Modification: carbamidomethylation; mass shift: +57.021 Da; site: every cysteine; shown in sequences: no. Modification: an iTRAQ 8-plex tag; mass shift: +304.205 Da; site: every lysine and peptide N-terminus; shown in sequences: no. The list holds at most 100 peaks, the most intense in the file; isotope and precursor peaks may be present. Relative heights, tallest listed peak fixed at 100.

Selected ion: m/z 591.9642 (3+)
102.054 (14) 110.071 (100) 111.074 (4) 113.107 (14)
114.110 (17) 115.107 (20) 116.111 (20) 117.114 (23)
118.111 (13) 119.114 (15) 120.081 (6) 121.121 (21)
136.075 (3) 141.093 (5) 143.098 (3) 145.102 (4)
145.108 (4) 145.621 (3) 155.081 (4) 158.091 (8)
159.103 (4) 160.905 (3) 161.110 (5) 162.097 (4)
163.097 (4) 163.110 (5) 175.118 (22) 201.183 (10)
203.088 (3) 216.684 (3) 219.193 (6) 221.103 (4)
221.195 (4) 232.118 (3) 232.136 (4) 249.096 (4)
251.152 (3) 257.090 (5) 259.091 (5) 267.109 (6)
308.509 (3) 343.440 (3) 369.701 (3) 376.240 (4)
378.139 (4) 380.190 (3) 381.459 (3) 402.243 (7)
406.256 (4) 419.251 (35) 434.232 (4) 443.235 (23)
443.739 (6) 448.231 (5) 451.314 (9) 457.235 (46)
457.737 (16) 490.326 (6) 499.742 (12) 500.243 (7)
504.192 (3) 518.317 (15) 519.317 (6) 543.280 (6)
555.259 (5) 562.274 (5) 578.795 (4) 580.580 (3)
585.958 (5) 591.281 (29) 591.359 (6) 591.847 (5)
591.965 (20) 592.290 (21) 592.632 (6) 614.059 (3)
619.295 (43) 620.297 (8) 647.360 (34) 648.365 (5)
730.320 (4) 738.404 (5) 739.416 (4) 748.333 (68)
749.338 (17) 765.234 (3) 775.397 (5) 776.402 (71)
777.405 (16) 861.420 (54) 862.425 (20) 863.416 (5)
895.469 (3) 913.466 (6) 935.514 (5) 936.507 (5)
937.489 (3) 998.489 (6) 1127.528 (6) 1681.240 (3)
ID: NVEEHLEGCGLGR
Est. probability: 0.99
Modified residues: only the fixed ones
Mass error: -4.2 ppm
Share of listed intensity explained: 78%
Bond coverage: 11 of 12
Precursor neutral mass: 1772.871 Da
Residues whose order the peaks leave open: G10-L11
Assigned peaks:
102.054	E immonium
110.071	H immonium
111.074	H immonium 13C
113.107	tag reporter
114.110	tag reporter
115.107	tag reporter
116.111	tag reporter
117.114	tag reporter
118.111	tag reporter
119.114	tag reporter
121.121	tag reporter
158.091	y1-NH3
175.118	y1
232.136	y2
249.096	int. EH-H2O
251.152	int. HL
259.091	int. EE
267.109	int. EH
380.190	int. EHL
402.243	y4
419.251	b1
448.231	b5-H2O++
457.235	b5++
457.737	b5++ 13C
490.326	a2
499.742	y9++
500.243	y9++ 13C
518.317	b2
519.317	b2 13C
555.259	y10-H2O++
562.274	y5
585.958	prec-H2O+++
591.965	prec+++
592.290	prec+++ 13C
592.632	prec+++ 13C2
619.295	y6
620.297	y6 13C
647.360	b3
648.365	b3 13C
730.320	y7-H2O
748.333	y7
749.338	y7 13C
776.402	b4
777.405	b4 13C
861.420	y8
862.425	y8 13C
863.416	y8 13C2
913.466	b5
998.489	y9
1127.528	y10

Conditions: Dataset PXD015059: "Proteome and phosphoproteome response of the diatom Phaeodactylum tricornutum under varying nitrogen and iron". Sample species: Phaeodactylum tricornutum. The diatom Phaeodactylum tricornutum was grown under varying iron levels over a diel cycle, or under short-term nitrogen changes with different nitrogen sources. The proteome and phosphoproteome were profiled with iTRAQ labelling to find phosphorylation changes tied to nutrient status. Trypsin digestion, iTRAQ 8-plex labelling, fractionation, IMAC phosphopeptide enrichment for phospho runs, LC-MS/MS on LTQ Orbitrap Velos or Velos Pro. Experimental condition: material: cells; fraction: fraction 2. Measured on LTQ Orbitrap Velos.